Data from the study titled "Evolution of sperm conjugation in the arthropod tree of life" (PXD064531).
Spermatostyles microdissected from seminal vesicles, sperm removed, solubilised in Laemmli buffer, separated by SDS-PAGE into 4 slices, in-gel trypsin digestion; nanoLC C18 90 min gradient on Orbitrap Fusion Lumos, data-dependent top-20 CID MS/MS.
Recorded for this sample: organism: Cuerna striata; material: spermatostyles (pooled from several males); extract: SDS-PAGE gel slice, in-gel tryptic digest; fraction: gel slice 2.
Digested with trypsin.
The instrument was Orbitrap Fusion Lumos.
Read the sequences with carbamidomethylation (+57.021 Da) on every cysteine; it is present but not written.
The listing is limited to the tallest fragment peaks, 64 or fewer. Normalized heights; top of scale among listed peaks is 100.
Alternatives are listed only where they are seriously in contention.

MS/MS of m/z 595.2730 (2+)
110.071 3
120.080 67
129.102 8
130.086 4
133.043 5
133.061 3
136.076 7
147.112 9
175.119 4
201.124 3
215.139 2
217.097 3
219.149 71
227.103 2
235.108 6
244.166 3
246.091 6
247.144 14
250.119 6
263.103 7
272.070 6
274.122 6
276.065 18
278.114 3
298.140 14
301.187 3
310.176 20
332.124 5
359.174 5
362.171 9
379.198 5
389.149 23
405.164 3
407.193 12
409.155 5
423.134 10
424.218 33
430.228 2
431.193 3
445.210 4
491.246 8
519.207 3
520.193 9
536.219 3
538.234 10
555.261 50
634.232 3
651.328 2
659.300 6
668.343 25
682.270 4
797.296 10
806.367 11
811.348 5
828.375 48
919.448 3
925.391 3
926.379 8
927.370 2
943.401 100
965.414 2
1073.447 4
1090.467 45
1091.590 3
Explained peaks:
y1 +K 147.11
y2 +Y 310.18
y3 +N 424.22
y4 +M 555.26
y5 +I 668.34
y6 +C 828.38
y7 +D 943.40
y8 +F 1090.47
b2 +VF 247.14
b3 +D 362.17
y1-H2O 129.10
y1-NH3 130.09
y3-NH3 407.19
y4-NH3 538.23
y6-NH3 811.35
y7-H2O 925.39
y7-NH3 926.38
y8-NH3 1073.45
a2 219.15
int. FD-CO 235.11
int. MN 246.09
int. NY-CO 250.12
int. FD 263.10
int. CI 274.12
int. DC 276.07
int. NY 278.11
int. IMN 359.17
int. DCI 389.15
int. CIM 405.16
int. MNY 409.16
int. FDC 423.13
int. CIMN 519.21
int. DCIM 520.19
int. FDCI 536.22
Imm-F 120.08
Imm-C(cam) 133.04
Imm-Y 136.08
Best hit: VFDCIMNYK, 99%
Calculated monoisotopic mass: 1188.5308 Da
Error: +0.6 ppm
Backbone bonds with an ion: 8 of 8
From protein: Tr-type G domain-containing protein (g.30606, A0A1B6FPH2)
Protein positions: 316-324
Observed mass: 1188.531 Da
Stretches of unproven order: none